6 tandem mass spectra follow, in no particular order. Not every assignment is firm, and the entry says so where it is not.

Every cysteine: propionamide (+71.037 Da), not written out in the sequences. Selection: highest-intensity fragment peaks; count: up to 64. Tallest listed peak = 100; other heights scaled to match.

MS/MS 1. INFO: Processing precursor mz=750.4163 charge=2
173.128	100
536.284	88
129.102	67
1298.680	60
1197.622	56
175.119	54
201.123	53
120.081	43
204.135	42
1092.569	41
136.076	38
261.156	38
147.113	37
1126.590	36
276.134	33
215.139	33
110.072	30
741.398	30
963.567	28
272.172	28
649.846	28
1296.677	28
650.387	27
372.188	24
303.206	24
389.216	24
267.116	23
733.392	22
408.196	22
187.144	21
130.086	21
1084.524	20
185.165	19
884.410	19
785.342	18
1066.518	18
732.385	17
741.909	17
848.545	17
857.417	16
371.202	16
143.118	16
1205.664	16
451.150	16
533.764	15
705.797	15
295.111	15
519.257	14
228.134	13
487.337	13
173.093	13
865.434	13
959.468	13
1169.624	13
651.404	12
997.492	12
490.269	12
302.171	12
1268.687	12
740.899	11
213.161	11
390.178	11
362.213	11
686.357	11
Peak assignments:
147.113  y1
204.135  y2
303.206  y3
785.342  b7
884.410  b8
997.492  b9
1084.524  b10
1197.622  b11
1296.677  b12
129.102  y1-18
130.086  y1-17
1066.518  b10-18
533.764  b10-18(2+)
1268.687  a12
741.398  parent-18(2+)
Match: RDEPTGEVLSLVGK
ID confidence: 85%
Also possible: anything else [15%]
Modifications: none
Molecular formula: C64H110N18O23
Bond coverage: 7 of 13
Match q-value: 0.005
Protein's organism: Homo sapiens

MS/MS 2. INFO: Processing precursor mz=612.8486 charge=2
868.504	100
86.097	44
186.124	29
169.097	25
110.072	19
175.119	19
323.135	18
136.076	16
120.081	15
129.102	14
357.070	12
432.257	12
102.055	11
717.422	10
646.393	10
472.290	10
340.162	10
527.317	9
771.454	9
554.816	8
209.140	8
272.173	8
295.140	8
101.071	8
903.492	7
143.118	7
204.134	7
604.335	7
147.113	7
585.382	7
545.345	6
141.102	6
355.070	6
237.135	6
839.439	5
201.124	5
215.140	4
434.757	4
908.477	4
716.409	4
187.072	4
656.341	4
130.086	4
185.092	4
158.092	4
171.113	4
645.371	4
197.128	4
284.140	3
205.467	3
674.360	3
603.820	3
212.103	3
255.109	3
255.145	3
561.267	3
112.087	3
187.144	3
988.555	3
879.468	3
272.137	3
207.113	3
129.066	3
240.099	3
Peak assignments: -
Match: unknown

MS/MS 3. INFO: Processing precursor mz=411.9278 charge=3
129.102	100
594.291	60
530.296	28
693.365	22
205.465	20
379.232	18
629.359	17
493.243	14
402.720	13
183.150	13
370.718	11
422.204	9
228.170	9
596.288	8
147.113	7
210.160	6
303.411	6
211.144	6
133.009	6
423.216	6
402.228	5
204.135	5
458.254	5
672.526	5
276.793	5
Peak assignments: -
Match: none found

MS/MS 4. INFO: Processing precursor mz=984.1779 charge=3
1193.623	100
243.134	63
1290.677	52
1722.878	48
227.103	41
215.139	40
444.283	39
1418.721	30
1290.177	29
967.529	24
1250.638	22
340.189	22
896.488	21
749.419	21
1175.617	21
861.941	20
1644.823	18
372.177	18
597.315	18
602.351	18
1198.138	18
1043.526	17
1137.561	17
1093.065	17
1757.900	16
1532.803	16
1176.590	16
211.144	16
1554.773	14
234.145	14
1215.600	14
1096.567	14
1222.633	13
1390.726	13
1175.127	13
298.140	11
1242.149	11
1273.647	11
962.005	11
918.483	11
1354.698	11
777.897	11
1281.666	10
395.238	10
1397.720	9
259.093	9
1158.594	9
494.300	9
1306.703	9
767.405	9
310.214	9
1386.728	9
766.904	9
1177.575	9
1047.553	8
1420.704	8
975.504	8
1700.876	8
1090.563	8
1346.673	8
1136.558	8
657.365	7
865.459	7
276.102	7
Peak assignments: -
Match: unidentified

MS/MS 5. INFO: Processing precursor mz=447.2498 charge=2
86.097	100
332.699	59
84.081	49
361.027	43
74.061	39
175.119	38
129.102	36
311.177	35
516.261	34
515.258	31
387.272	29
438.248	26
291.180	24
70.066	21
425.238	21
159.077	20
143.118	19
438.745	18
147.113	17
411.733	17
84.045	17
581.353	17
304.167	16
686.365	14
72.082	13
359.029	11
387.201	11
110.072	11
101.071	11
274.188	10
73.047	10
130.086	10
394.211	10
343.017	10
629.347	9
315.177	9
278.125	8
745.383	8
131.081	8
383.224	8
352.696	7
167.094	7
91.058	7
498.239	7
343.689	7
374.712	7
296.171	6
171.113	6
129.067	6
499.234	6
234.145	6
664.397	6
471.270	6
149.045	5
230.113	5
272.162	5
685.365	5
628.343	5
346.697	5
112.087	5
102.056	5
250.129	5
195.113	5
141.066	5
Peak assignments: -
Match: no confident match

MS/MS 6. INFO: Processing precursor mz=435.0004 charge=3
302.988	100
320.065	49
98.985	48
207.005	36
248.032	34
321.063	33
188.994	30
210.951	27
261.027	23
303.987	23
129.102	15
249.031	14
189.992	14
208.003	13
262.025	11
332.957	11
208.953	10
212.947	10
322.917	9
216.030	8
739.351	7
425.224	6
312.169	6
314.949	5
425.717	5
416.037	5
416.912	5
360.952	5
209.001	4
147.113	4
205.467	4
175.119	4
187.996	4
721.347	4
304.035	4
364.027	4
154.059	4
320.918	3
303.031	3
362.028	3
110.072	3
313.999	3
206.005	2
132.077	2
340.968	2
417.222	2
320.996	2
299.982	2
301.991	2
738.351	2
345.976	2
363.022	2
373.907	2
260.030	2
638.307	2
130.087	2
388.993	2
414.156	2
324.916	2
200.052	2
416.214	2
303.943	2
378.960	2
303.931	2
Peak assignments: -
Match: unassigned

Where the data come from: Organism: Homo sapiens. Experimental condition: material: anti-Flag immunoprecipitate from whole-cell lysate; extract: Flag affinity pull-down, SDS-PAGE gel bands. Cleavage enzyme: trypsin. Spectra were acquired by HCD fragmentation; the instrument was Q Exactive HF.